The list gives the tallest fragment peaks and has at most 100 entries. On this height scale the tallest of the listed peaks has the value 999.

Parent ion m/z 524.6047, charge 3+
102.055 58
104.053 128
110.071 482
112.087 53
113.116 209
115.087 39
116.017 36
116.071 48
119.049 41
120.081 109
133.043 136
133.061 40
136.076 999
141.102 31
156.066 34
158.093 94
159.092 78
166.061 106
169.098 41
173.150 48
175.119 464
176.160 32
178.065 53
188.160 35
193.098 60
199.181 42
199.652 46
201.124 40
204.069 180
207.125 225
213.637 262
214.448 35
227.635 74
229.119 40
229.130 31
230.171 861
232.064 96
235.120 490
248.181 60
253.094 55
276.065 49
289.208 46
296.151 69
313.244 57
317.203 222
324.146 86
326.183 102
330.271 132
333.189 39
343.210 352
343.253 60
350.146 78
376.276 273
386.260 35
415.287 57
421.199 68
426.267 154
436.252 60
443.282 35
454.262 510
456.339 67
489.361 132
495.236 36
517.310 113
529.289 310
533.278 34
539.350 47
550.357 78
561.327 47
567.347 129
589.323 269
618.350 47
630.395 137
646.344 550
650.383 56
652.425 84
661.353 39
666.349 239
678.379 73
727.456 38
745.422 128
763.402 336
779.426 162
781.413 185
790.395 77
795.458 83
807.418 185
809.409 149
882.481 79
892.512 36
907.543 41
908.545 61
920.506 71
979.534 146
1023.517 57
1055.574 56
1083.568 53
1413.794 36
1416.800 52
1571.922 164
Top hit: (tmt)-MK(succ)GYPHWPAR
Match confidence: high
PTMs: a TMT 6/10/11-plex tag on the N-terminus and succinylation on K2; Theoretical neutral mass: 1570.7918 Da; Matched intensity: 44%; Backbone bonds with an ion: 7 of 9; Order not shown by the fragments: M1-K2, P8-A9
Peaks accounted for: immonium M = 104.053, immonium H = 110.071, immonium R-NH3 = 112.087, immonium Y = 136.076, y1-NH3 = 158.093, immonium W = 159.092, y1 = 175.119, y2-NH3 = 229.130, intact tag = 230.171, y3-NH3 = 326.183, y3 = 343.210, int(PHW) = 421.199, y4 = 529.289, a2 = 561.327, b2 = 589.323, a3 = 618.350, b3 = 646.344, y5 = 666.349, y6 = 763.402, a4 = 781.413, b4 = 809.409

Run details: Sample origin: Homo sapiens. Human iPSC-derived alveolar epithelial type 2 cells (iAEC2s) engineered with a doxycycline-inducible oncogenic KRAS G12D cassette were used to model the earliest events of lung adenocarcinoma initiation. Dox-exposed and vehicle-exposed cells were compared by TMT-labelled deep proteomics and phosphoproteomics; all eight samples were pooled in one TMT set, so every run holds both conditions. Recorded for this sample: strain: iPSC line with NKX2-1 GFP and SFTPC tdTomato reporters; material: iPSC-derived alveolar epithelial type 2 cells; genotype: doxycycline-inducible KRAS G12D in AAVS1; extract: whole proteome; tmt mix: doxycycline vs vehicle. The peptides come from proteins digested with trypsin. Data acquired on Q Exactive HF-X. Fragment peaks have been charge-reduced to 1+ wherever their charge could be determined.